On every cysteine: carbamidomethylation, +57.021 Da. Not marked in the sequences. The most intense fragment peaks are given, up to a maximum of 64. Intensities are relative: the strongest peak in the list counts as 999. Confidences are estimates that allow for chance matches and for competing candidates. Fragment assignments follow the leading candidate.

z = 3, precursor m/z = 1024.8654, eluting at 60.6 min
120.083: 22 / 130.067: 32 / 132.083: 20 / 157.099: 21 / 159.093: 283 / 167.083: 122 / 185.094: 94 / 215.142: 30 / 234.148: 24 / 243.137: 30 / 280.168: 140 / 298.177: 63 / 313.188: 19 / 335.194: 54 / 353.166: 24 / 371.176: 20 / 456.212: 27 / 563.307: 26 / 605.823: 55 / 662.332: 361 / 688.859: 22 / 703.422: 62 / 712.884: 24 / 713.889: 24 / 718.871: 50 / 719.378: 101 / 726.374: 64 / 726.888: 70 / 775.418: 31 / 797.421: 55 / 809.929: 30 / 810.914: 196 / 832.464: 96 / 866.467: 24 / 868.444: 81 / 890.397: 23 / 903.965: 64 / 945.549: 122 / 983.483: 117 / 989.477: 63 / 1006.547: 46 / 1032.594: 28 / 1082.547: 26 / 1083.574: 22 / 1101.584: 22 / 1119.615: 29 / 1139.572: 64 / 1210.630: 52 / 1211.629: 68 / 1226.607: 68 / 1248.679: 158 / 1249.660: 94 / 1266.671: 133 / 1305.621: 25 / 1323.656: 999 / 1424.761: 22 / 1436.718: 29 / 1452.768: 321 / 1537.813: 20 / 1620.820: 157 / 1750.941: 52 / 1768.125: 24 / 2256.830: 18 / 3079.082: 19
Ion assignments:
234.15 y2
335.19 y3
563.31 y5
726.37 y6
797.42 y7
868.44 y8
983.48 y9
1082.55 y10
1139.57 y11
1226.61 y12
1323.66 y13
662.33 y13++
1436.72 y14
718.87 y14++
1620.82 y16
810.91 y16++
903.97 y17++
243.14 b2
719.38 b6
832.46 b7
945.55 b8
1032.59 b9
1119.62 b10
1266.67 b11
1452.77 b12
726.89 b12++
775.42 b13++
159.09 y3-H2O++
1248.68 b11-H2O
809.93 b14-H2O++
866.47 b15-H2O++
215.14 a2
157.10 internal-GV
167.08 internal-PS-H2O
185.09 internal-PS
280.17 internal-PSL-H2O
298.18 internal-PSL
353.17 internal-WPS-H2O
371.18 internal-WPS
456.21 internal-PSGVD
703.42 internal-PELHLI
120.08 imm(F)
Proposed peptides:
1. LEPELHLISSFWPSLPSGVDAAYEVTSK - very high
Calculated monoisotopic mass: 3071.5492 Da | Bonds covered: 21 of 27 | Source protein: Stromelysin-1 (MMP3, P08254) | Neutral mass: 3071.574 Da | Order not shown by the fragments: L1-E2, P3-H6, E24-V25, S27-K28

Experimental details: Sample: Homo sapiens. The protease here was trypsin. Fragmented by HCD.